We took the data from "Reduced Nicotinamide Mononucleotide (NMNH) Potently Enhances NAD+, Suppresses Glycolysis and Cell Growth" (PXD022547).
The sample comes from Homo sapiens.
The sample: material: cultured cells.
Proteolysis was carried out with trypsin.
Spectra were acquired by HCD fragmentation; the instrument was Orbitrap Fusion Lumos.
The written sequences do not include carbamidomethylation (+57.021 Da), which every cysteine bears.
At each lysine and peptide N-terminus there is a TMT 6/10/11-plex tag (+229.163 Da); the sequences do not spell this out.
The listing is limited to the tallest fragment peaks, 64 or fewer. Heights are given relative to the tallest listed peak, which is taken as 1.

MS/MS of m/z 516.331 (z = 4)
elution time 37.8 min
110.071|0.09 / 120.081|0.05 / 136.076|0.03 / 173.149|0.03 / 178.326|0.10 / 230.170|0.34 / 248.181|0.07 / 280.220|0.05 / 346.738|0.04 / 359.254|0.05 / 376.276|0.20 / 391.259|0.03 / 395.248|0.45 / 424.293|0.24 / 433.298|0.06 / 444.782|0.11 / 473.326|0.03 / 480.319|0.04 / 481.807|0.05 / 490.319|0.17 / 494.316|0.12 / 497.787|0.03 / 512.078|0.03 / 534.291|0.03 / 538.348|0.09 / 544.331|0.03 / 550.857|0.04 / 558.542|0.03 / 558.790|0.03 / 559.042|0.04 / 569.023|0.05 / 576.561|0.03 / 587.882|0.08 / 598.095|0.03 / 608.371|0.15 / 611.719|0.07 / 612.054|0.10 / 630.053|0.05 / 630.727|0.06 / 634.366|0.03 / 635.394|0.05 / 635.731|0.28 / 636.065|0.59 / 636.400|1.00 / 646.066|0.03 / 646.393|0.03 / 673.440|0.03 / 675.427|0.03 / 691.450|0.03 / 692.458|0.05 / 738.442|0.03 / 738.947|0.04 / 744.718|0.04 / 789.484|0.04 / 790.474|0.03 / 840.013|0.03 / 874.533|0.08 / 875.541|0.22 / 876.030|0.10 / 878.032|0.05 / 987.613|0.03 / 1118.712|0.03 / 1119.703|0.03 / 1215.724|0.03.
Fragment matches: 376.276 y1 +K; 433.298 y2 +G; 490.319 y3 +G; 424.293 y4++ +K; 481.807 y5++ +D; 538.348 y6++ +L; 587.882 y7++ +V; 738.442 y10++ +SDV; 789.484 b3 +KSD; 395.248 b3++; 444.782 b4++ +V; 494.316 b5++ +V; 550.857 b6++ +L; 608.371 b7++ +D; 512.078 prec-NH3++++; 230.170 tag ion; 738.947 y10++ M+1
Peptide: KSDVVLDKGGK (very high)
Modified residues: only the fixed ones | Monoisotopic mass: 2061.2969 Da | Share of listed intensity explained: 36% | Bond coverage: 9 of 10 | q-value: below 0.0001 | Protein match: UPF0235 protein C15orf40 (C15orf40, Q8WUR7) | Protein positions: 115-125 | Taxon: Homo sapiens | Observed mass: 2061.295 Da